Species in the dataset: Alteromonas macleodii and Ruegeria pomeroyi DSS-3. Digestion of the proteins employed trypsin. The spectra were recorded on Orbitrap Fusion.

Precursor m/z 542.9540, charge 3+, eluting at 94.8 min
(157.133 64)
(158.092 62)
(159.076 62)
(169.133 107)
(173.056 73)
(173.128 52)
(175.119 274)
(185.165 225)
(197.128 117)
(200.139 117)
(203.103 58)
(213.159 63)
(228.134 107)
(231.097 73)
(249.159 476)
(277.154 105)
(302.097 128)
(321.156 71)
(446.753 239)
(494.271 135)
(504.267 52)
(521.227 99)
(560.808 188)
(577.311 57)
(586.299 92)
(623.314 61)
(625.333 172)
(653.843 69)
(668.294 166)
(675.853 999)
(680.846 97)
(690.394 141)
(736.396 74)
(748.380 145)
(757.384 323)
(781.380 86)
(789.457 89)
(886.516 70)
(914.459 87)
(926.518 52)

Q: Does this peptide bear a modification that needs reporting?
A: No, none.

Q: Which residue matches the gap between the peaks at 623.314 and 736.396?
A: The difference is 113.082, which corresponds to leucine or isoleucine (L/I), residue mass 113.084.

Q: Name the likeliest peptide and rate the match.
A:
* LYTELDRLEGVYR, 99%

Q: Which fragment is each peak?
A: 158.09 y(1)-17 | 175.12 y(1) | 203.10 int. TE-28 | 231.10 int. TE | 249.16 a(2) | 277.15 b(2) | 321.16 y(2)-17 | 446.75 y(7)^2+ | 494.27 y(4) | 504.27 y(8)^2+ | 560.81 y(9)^2+ | 623.31 y(5) | 625.33 y(10)^2+ | 675.85 y(11)^2+ | 736.40 y(6) | 748.38 y(12)-18^2+ | 757.38 y(12)^2+

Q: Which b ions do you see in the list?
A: b2.

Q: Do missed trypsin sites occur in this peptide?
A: No cut occurred after R7, so the count is 1.

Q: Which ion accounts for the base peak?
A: Peak at m/z 675.853, assigned y(11)^2+: the last 11 residues (TELDRLEGVYR), charge 2+.

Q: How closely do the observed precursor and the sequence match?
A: That is an error of -0.7 ppm, since the calculated m/z is 542.9544.